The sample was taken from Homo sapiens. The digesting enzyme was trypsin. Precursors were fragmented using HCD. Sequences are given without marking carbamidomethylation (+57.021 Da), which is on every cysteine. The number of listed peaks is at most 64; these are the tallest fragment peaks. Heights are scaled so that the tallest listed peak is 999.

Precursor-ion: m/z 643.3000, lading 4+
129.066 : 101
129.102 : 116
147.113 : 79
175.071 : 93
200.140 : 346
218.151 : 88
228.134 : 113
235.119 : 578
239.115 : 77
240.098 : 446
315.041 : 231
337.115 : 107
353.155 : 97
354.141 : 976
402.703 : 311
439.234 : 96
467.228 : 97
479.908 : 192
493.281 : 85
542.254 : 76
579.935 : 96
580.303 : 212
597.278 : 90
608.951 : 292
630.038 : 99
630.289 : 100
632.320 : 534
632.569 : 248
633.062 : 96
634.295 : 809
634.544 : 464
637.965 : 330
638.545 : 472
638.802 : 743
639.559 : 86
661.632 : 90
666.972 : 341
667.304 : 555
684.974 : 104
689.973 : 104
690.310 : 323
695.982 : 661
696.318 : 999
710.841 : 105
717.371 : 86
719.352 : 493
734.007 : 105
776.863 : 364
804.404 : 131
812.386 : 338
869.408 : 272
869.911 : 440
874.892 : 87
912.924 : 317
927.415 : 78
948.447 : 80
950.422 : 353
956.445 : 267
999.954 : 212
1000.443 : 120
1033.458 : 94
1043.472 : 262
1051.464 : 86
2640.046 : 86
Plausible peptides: {"QQNLSSSSNADQRPHDSHSFQAK as its M+1 isotope": "65%", "Q[Deamidated]QNLSSSSNADQRPHDSHSFQAK": "15%", "QQN[Deamidated]LSSSSNADQRPHDSHSFQAK": "5%"}
Protein's organism: Homo sapiens
Peak identities under the best match:
129.102 y1-H2O
147.113 y1
175.071 internal-SS
200.140 y2-H2O
218.151 y2
228.134 internal-NL
235.119 internal-PH
239.115 b2-H2O
240.098 b2-NH3
353.155 b3-H2O
354.141 b3-NH3
402.703 y7²⁺
467.228 b4-NH3
479.908 y12³⁺
493.281 y4
579.935 y15³⁺
580.303 y5
608.951 y16³⁺
637.965 y17³⁺
638.545 prec-H2O⁴⁺
638.802 prec-NH3⁴⁺
666.972 y18³⁺
667.304 y18³⁺ M+1
695.982 y19³⁺
696.318 y19³⁺ M+1
710.841 y12-NH3²⁺
717.371 y6
719.352 y12²⁺
776.863 y13²⁺
804.404 y7
812.386 y14²⁺
869.408 y15²⁺
869.911 y15²⁺ M+1
874.892 b16-NH3²⁺
912.924 y16²⁺
956.445 y17²⁺
999.954 y18²⁺
1000.443 b10-NH3
1043.472 y19²⁺